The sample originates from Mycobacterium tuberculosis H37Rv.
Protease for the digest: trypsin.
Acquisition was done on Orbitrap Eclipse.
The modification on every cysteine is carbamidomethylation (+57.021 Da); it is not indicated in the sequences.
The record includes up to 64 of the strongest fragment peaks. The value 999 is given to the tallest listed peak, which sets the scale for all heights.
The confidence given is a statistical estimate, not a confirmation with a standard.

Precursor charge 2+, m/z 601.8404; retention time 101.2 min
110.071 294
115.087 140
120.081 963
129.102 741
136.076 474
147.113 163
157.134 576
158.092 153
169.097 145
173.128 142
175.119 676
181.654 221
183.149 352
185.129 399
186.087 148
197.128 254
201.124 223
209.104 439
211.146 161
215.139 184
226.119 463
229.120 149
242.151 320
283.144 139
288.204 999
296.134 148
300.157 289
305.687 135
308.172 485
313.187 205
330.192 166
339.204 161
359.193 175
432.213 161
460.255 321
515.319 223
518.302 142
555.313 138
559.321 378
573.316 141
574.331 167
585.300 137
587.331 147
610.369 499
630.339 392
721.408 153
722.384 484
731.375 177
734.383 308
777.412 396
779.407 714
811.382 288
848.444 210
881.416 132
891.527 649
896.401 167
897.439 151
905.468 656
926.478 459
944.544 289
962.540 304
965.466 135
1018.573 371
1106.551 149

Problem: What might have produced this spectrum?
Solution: IALGAFGPGMIR, near certain

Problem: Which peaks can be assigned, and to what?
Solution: 175.119 is y1 | 288.204 is y2 | 573.316 is y5 | 630.339 is y6 | 777.412 is y7 | 848.444 is y8 | 905.468 is y9 | 185.129 is b2 | 158.092 is y1-NH3 | 157.134 is a2 | 120.081 is imm F
Further peaks fit a co-eluting peptide: AAVAGLFAQLSR/2 at m/z 602.35, with 242.151 is b3 | 313.187 is b4 | 574.331 is y5 | 962.540 is y9